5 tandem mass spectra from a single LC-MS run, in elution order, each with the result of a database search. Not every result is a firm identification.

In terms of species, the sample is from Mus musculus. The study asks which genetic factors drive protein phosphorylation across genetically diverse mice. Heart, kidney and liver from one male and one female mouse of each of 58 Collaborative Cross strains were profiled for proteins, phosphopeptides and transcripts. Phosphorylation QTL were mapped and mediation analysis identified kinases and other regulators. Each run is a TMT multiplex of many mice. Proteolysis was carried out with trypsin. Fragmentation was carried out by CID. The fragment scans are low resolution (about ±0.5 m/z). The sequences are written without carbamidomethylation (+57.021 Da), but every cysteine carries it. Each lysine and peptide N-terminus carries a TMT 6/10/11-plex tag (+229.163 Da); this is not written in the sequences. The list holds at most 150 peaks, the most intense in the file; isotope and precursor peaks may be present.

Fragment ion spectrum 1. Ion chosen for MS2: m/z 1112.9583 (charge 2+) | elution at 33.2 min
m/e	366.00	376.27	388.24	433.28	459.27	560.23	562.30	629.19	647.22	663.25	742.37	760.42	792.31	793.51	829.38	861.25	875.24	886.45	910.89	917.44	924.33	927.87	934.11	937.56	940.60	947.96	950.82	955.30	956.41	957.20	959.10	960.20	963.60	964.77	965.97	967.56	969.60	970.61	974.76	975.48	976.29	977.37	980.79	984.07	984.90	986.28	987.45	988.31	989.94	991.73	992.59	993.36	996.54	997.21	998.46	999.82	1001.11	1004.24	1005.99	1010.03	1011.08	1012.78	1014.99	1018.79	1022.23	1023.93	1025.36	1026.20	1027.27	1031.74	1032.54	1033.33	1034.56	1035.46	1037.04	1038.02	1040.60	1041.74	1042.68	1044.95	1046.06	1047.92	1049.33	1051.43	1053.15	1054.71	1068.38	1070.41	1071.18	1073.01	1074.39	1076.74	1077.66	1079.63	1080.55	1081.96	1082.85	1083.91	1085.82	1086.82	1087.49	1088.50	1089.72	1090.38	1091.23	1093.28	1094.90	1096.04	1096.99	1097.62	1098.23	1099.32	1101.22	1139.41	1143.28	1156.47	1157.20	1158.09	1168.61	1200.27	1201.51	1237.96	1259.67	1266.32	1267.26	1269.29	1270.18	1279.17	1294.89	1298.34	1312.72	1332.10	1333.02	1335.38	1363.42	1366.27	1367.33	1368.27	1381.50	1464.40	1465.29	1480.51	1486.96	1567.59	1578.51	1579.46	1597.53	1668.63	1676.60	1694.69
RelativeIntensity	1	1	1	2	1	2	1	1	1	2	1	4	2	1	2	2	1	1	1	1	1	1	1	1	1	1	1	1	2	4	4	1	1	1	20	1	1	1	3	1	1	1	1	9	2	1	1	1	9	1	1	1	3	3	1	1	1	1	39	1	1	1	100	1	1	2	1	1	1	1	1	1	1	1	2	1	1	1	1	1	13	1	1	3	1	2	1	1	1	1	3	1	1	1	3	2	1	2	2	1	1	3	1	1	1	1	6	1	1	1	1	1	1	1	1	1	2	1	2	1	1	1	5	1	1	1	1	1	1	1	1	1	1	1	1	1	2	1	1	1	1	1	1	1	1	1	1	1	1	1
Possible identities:
1) ASATSLS(+79.97)GS(+79.97)DS(+79.97)ETEGK	90%
Annotated peaks:
y2 433.28
y7 1074.39
b6 760.42
b8 984.07
y10-H3PO4 1367.33
b10-H3PO4 1168.61
b8 iso1 984.90
y10-H3PO4 iso1 1368.27

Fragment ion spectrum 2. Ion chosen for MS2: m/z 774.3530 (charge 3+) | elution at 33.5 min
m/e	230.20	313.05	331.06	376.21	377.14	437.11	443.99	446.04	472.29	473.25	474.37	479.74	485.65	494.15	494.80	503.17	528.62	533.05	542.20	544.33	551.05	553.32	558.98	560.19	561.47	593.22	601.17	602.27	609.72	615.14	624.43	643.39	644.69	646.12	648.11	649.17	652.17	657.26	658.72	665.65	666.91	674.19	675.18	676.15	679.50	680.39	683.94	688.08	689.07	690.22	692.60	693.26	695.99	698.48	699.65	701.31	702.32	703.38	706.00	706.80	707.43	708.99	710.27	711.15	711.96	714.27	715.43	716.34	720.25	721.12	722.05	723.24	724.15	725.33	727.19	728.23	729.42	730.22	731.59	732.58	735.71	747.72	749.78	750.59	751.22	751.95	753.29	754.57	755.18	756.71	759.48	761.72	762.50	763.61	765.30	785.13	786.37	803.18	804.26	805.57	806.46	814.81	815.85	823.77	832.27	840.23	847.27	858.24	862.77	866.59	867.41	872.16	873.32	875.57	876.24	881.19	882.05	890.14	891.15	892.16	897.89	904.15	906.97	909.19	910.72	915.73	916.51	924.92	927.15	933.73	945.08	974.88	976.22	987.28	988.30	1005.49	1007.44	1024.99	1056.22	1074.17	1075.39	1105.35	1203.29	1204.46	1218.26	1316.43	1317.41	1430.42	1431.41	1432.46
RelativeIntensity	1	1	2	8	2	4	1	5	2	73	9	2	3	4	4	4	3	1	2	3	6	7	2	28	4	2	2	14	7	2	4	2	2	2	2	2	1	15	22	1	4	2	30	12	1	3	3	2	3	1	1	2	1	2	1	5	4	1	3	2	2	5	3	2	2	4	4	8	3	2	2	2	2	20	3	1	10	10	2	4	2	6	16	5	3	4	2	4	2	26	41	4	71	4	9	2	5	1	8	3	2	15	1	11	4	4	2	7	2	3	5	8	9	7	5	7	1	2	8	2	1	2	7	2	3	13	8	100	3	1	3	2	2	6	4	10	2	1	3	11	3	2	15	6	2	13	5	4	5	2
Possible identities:
1) S(+79.97)ASSDTSEELNSQ(+0.98)DSPK	90%
Organism: Mus musculus
Annotated peaks:
y1 376.21
y2 473.25
y3 560.19
y4 675.18
y5 804.26
y7 1005.49
b6 858.24
b8 1074.17
b9 1203.29
b9++ 602.27
b10 1316.43
b10++ 658.72
b11 1430.42
b12++ 759.48
b13++ 823.77
b15++ 924.92
y3-H2O 542.20
y4-H2O 657.26
y6-H2O 873.32
b7-H3PO4 847.27
b9-H3PO4 1105.35
b13-H2O++ 814.81
b15-H2O++ 915.73
y1 iso1 377.14
y2 iso1 474.37
y4 iso1 676.15
b9 iso1 1204.46
b10 iso1 1317.41

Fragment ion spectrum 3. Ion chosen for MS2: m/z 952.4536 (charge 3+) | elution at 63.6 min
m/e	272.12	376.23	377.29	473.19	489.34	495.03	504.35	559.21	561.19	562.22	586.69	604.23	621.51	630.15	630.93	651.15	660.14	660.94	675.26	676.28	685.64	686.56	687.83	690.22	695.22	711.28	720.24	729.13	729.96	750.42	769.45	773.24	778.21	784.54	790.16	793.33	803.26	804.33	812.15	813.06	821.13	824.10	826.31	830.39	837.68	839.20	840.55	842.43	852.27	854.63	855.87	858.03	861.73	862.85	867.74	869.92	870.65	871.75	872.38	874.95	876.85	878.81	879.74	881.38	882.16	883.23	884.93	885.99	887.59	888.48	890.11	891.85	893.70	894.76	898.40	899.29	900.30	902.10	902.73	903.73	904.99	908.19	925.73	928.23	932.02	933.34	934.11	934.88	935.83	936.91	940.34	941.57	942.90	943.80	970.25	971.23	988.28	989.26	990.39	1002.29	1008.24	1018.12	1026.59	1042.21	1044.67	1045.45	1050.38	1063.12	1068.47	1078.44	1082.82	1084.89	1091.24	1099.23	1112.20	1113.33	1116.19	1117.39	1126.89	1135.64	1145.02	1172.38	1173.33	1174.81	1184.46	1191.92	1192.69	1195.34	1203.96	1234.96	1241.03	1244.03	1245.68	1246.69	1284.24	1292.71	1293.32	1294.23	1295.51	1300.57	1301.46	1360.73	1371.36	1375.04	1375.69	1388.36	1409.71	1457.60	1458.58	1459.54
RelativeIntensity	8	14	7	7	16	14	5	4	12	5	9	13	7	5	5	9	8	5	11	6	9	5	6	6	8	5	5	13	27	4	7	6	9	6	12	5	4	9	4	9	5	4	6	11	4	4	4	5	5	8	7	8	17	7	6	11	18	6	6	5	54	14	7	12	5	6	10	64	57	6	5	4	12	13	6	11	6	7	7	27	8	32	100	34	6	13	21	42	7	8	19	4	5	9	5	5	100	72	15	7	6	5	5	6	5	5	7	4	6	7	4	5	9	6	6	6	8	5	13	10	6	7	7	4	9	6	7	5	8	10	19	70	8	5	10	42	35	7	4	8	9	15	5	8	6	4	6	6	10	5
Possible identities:
1) FVHAADSSQSES(+79.97)PSQPSEADIK	55%
2) FVHAADSSQS(+79.97)ESPSQPSEADIK	30%
3) FVHAADSS(+79.97)QSESPSQPSEADIK	5%
The fragments leave the site open.
Organism: Mus musculus
Annotated peaks, taking the likeliest candidate:
y1 376.23
y2 489.34
y3 604.23
y4 675.26
y5 804.33
y7 988.28
y7++ 495.03
y10 1300.57
b9++ 586.69
b15++ 934.88
b18++ 1091.24
b19++ 1126.89
b20++ 1184.46
b21++ 1241.03
b12-H3PO4 1457.60
b16-H3PO4++ 934.11
b12++ or b13-H3PO4++ 778.21
b14++ or b6 870.65
y7 iso1 989.26

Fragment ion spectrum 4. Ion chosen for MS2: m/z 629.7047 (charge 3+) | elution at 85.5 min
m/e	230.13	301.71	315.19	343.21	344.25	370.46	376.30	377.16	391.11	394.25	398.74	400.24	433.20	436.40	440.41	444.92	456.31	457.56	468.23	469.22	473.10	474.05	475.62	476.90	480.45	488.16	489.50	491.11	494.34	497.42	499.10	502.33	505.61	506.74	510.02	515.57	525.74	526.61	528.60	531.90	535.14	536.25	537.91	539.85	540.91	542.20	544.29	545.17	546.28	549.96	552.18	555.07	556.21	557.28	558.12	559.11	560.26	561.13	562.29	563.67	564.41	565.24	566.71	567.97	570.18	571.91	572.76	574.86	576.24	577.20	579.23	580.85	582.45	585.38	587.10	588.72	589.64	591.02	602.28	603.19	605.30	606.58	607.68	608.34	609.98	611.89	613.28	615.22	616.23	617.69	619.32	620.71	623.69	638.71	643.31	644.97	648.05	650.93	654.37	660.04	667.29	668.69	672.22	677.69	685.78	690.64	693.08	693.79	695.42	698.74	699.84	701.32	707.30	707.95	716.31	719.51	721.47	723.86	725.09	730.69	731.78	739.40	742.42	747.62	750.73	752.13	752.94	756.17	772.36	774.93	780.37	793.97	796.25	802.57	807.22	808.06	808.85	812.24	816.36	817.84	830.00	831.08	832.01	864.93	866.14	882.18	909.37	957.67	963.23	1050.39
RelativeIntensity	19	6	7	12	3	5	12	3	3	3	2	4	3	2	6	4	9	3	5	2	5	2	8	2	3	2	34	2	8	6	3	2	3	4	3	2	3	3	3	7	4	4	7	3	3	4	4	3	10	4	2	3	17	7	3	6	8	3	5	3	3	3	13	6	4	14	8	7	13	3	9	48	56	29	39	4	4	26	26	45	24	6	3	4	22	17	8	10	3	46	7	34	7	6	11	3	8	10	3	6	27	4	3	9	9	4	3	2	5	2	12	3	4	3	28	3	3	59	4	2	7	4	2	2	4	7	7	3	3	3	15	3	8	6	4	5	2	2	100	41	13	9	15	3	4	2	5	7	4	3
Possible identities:
1) RTS(+79.97)PQVLGHILK	90%
2) RT(+79.97)SPQVLGHILK	10%
The fragments leave the site open.
Organism: Mus musculus
Annotated peaks, taking the likeliest candidate:
y1 376.30
y2 489.50
y3 602.28
y9++ 617.69
b3 654.37
b7++ 546.28
b9++ 643.31
b10++ 699.84
y3-NH3 585.38
b3-H3PO4 556.21
b10-H3PO4++ 650.93
y1 iso1 377.16
b3-H3PO4 iso1 557.28

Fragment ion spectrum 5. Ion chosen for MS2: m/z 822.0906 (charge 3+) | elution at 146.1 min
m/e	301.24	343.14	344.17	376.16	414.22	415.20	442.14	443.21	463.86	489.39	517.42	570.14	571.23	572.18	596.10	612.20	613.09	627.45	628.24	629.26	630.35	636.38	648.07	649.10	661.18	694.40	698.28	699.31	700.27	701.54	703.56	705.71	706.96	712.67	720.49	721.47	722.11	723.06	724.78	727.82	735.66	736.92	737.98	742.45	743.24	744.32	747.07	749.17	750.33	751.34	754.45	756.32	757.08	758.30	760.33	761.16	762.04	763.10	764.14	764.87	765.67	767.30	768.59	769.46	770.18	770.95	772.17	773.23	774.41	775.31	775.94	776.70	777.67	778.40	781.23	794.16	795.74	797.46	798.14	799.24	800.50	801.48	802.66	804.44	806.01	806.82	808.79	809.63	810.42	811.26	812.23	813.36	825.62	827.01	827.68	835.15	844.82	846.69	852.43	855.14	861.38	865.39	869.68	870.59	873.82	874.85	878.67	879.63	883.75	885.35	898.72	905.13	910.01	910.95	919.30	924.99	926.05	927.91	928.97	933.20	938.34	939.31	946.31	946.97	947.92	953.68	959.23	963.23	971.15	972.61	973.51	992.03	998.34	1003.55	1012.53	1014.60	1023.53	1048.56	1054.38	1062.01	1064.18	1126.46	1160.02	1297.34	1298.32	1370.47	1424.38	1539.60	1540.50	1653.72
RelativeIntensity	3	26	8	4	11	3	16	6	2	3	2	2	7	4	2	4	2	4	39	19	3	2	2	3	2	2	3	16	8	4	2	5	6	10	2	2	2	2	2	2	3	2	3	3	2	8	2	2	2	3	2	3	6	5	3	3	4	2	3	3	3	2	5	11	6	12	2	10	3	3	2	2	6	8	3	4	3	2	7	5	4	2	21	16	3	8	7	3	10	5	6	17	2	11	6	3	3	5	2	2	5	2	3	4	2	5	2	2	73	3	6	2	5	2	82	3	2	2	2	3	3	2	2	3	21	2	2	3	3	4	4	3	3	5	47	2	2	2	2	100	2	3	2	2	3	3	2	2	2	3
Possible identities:
1) ALPTSGSS(+79.97)TGELELLAGEVPAR	30%
2) ALPTS(+79.97)GSSTGELELLAGEVPAR	25%
3) ALPTSGS(+79.97)STGELELLAGEVPAR	20%
4) ALPTSGSST(+79.97)GELELLAGEVPAR	15%
The fragments leave the site open.
Organism: Mus musculus
Annotated peaks, taking the likeliest candidate:
y3 343.14
y4 442.14
y5 571.23
y6 628.24
b2 414.22
b6 756.32
b13 1539.60
b14++ 827.01
b16++ 919.30
b17++ 947.92
b19++ 1062.01
b14-H3PO4++ 778.40
y7 or b5 699.31
y15-H2O++ or y15-NH3++ 802.66
y17++ or b15++ 883.75
b2 iso1 415.20
y4 iso1 443.21
y5 iso1 572.18
y6 iso1 629.26
b13 iso1 1540.50